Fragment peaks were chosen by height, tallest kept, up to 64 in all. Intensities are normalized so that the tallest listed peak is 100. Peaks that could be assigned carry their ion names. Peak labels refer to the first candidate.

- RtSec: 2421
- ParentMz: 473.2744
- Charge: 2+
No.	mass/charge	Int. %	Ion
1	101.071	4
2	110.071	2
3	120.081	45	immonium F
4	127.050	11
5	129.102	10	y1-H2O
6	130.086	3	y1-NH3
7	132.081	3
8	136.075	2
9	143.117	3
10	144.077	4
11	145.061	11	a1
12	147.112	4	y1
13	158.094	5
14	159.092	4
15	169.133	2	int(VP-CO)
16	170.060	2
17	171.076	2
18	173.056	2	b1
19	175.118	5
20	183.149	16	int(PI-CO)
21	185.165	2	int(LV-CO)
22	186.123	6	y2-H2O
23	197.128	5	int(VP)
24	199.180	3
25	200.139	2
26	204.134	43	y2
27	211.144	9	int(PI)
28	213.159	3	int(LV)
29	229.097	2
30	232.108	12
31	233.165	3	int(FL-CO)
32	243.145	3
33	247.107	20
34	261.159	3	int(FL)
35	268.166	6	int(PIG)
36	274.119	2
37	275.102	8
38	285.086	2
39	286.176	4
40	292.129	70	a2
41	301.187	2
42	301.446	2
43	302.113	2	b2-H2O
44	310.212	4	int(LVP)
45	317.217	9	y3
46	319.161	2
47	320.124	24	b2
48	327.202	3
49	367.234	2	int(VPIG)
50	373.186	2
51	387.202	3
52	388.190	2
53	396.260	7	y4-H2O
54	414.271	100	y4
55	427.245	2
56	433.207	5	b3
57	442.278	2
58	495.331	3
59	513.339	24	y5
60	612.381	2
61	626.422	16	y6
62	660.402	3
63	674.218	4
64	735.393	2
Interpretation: (cam)-DFLVPIGK [70%]; else D(cam)FLVPIGK [15%]
The peaks do not settle the modification site.
Measured neutral mass: 944.534 Da

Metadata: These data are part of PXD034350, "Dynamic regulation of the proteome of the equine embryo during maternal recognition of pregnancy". Species sampled: Equus caballus. The protease used was trypsin. Instrument: Q Exactive HF (fragmentation by HCD).